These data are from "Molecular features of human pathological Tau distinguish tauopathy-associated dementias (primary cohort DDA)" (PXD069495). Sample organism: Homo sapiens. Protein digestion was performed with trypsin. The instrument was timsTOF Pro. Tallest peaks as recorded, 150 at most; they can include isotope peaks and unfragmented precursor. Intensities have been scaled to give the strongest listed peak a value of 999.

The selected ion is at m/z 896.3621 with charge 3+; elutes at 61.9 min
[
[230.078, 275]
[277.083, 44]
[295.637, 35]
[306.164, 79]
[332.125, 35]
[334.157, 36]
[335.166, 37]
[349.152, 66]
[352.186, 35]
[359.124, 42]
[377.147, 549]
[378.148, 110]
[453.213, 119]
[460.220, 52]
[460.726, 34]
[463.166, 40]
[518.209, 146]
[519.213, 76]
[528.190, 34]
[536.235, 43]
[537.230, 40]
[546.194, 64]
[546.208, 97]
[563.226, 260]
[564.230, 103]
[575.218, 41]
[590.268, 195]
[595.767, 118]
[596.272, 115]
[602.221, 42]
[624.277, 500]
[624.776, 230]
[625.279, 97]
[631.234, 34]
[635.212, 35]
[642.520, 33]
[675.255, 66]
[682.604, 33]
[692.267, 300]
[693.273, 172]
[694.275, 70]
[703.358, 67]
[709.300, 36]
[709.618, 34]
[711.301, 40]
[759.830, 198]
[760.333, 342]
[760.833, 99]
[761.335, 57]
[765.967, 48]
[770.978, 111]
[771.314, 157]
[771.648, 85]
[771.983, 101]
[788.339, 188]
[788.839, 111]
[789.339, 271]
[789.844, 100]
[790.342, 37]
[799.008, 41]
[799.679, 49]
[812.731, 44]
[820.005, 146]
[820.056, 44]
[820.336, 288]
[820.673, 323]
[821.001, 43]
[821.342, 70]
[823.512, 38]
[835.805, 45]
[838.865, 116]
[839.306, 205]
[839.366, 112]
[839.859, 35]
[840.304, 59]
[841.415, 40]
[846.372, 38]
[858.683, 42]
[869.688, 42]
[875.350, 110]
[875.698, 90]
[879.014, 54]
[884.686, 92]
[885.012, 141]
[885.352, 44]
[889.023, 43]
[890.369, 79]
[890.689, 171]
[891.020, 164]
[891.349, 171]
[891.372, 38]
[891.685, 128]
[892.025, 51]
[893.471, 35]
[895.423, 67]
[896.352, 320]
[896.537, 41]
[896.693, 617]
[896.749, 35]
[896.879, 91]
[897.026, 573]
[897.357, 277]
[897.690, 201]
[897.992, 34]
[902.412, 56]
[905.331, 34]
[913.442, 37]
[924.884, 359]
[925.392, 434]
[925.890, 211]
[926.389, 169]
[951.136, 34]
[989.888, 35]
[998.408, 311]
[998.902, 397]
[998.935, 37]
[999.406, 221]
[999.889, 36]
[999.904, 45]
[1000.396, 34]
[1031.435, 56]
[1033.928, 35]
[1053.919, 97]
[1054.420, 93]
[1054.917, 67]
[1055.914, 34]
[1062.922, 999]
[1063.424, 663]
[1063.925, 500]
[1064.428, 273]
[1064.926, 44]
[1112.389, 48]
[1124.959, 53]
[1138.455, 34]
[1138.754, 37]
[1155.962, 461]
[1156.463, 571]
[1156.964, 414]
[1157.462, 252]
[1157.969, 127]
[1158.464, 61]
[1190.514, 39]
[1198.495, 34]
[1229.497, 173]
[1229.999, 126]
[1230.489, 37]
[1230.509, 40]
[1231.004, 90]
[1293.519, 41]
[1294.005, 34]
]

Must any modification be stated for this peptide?
Yes; oxidation on M6, propionamide on C12 and propionamide on C15.

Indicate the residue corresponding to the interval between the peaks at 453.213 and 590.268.
Gap of 137.055 observed, consistent with residue mass 137.059 for histidine (H).

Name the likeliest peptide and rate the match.
DNFWEM(ox)GDTGPC(pam)GPC(pam)SEIHYDR
Match probability: 0.99

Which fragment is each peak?
1062.922 (y18++), 1063.424 (y18++ iso1), 1156.463 (y19++ iso1), 377.147 (b3+), 1063.925 (y18++ iso2), 624.277 (y10++), 1155.962 (y19++), 925.392 (y16++ iso1), 1156.964 (y19++ iso2), 998.902 (y17++ iso1), 924.884 (y16++), 760.333 (y12++ iso1), 820.673 (y20+++ iso2), 998.408 (y17++), 692.267 (b5+), 820.336 (y20+++ iso1), 230.078 (b2+), 1064.428 (y18++ iso3), 563.226 (b4+), 1157.462 (y19++ iso3), 624.776 (y10++ iso1), 999.406 (y17++ iso2), 925.890 (y16++ iso2), 839.306 (b6+), 759.830 (y12++), 590.268 (y4+), 788.339 (y13++), 1229.497 (y20++), 693.273 (b5+ iso1), 891.349 (prec-NH3+++ iso2), 890.689 (prec-NH3+++), 926.389 (y16++ iso3), 891.020 (prec-NH3+++ iso1), 771.314 (y19+++ iso1), 820.005 (y20+++), 891.685 (prec-NH3+++ iso3), 1229.999 (y20++ iso1), 453.213 (y3+), 595.767 (y9++), 838.865 (y14++), 596.272 (y9++ iso1), 839.366 (y14++ iso1), 770.978 (y19+++), 788.839 (y13++ iso1), 378.148 (b3+ iso1), 564.230 (b4+ iso1), 771.983 (y19+++ iso3), 760.833 (y12++ iso2), 625.279 (y10++ iso2), 1053.919 (y18-H2O++), 1054.420 (y18-H2O++ iso1), 1231.004 (y20++ iso3), 771.648 (y19+++ iso2), 890.369 (prec-H2O+++), 694.275 (b5+ iso2), 703.358 (y5+), 1054.917 (y18-H2O++ iso2), 675.255 (b5-NH3+), 349.152 (a3+), 546.194 (b4-NH3+), 840.304 (b6+ iso1), 761.335 (y12++ iso3), 902.412 (y7-NH3+), 460.220 (y7++), 1112.389 (b9+), 999.904 (y17++ iso3), 277.083 (int. EM(ox)), 821.001 (y20+++ iso3), 463.166 (int. WEM(ox)), 711.301 (y11++), 1230.509 (y20++ iso2), 1190.514 (y9+), 334.157 (int. FW), 295.637 (y4++), 352.186 (y5++), 989.888 (y17-NH3++)